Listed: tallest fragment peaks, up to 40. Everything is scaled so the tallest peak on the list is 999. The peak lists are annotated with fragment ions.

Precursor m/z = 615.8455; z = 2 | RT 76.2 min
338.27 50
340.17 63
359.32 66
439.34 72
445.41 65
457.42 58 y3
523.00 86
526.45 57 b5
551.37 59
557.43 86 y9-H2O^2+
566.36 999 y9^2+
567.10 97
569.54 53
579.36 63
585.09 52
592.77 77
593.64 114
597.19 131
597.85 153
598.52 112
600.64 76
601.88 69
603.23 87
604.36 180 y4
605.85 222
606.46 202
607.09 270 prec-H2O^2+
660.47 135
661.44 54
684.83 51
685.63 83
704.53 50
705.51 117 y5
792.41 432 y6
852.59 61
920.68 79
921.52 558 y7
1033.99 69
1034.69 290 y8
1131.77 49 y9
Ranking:
1. VPIESTFLYR[Label:13C(6)] - very strong
PTMs: a heavy SILAC label on R10 | Chemical formula: C52[13C]6H89N13O16 | Theoretical neutral mass: 1229.6752 Da | Precursor error: +1.1 ppm | From protein: Inositol phosphosphingolipids phospholipase C (ISC1, P40015) | Protein positions: 140-149 | Organism: Saccharomyces cerevisiae | Observed mass: 1229.676 Da | Residues the ladder does not order: L8-R10

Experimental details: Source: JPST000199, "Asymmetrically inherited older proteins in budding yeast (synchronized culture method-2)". Organism(s): Saccharomyces cerevisiae. The sample: run type: fraction series; material: mother cells; time: one synchronized cell cycle from virgin G1 cells; fraction: 12. Proteins were proteolysed with trypsin. Mass spectrometer used: LTQ Orbitrap. Low-resolution MS/MS; allow 0.5 m/z on fragment masses.